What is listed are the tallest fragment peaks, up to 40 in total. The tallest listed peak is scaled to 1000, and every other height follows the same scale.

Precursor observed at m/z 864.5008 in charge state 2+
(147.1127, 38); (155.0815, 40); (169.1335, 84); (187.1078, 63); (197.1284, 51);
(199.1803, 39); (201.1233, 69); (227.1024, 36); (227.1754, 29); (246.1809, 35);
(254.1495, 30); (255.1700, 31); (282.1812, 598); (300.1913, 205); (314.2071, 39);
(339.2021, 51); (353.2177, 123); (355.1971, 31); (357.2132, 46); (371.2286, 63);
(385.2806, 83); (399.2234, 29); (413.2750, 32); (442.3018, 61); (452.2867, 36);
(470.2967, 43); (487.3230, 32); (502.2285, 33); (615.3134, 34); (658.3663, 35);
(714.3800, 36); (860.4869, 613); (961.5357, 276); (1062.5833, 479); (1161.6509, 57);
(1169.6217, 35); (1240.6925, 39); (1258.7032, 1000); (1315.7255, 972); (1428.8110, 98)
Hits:
* VSLLGPVTTPEFQLVK (prob. 99%)
Modifications: none; Formula: C81H134N18O23; Error: +0.1 ppm; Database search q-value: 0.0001; Protein: Rac GTPase-activating protein 1 (Racgap1, Q9WVM1); Organism: Mus musculus; Observed mass: 1726.987 Da
Ion assignments: 147.1127: y1 | 155.0815: internal-GP | 169.1335: internal-PV-CO | 187.1078: b2 | 197.1284: internal-PV | 199.1803: internal-LL-CO | 201.1233: internal-SL | 227.1024: internal-PE | 227.1754: internal-LL | 246.1809: y2 | 254.1495: internal-GPV | 282.1812: b3-H2O | 300.1913: b3 | 314.2071: internal-SLL | 355.1971: internal-GPVT | 371.2286: internal-SLLG | 385.2806: a4 | 399.2234: internal-PVTT | 413.2750: b4 | 442.3018: a5 | 452.2867: b5-H2O | 470.2967: b5 | 487.3230: y4 | 502.2285: internal-PEFQ | 615.3134: internal-PEFQL | 658.3663: y12++ | 714.3800: internal-PEFQLV | 860.4869: y7 | 961.5357: y8 | 1062.5833: y9 | 1161.6509: y10 | 1240.6925: y11-H2O | 1258.7032: y11 | 1315.7255: y12 | 1428.8110: y13

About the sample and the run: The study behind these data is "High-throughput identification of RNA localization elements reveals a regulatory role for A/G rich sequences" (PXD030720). The sample was obtained from Mus musculus. Experimental condition: material: RNA pull-down eluate from differentiated neuronal cell lysate; extract: desthiobiotinylated RNA affinity purification. Cleaved with trypsin. Acquisition instrument: Q Exactive HF. The peak lists were processed by MaxQuant, which moves fragments of known charge to their 1+ m/z.